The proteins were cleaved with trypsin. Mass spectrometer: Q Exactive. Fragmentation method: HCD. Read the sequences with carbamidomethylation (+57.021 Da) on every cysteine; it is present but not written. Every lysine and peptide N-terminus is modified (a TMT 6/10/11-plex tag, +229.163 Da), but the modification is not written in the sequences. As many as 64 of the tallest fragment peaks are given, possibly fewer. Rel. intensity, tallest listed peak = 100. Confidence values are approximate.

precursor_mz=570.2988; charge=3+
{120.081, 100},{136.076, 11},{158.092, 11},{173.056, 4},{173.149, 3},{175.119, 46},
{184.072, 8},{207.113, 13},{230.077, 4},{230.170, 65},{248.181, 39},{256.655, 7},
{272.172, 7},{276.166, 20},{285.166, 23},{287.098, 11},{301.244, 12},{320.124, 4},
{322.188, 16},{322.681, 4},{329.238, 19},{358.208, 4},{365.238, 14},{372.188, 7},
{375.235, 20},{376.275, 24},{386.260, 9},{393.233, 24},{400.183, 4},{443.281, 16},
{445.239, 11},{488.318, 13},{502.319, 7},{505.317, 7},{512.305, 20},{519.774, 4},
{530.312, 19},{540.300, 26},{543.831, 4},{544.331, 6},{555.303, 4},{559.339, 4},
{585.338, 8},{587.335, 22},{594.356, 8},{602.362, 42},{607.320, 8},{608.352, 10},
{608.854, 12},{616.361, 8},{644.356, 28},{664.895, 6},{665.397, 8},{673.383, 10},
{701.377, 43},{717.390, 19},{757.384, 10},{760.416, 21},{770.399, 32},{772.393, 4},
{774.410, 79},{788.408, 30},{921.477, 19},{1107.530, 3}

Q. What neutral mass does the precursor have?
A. Using (m/z − 1.00728) × 3, the mass is 1707.875 Da.

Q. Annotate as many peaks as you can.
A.
y1 +R 175.119
y2 +T 276.166
y3 +V 375.235
y4 +L 488.318
y5 +N 602.362
y6 +D 717.390
y7 +G 774.410
y8 +F 921.477
b1 +V 329.238
b2 +G 386.260
b3 +G 443.281
b4 +S 530.312
b5 +G 587.335
b6 +G 644.356
b7 +G 701.377
b8 +S 788.408
b11 +FGD 1107.530
y1-NH3 158.092
y3-NH3 358.208
y5-NH3 585.338
y7-NH3 757.384
b4-H2O 512.305
b8-H2O 770.399
a1 301.244
a4 502.319
a5 559.339
a6 616.361
a7 673.383
a8 760.416
int(GD) 173.056
int(DN) 230.077
int(GDN) 287.098
int(FGD) 320.124
int(GDNL) 400.183
imm. F 120.081
intact tag 230.170

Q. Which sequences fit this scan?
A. VGGSGGGSFGDNLVTR
Probability correct: 99%

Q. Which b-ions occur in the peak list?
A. b1, b2, b3, b4, b5, b6, b7, b8 and b11.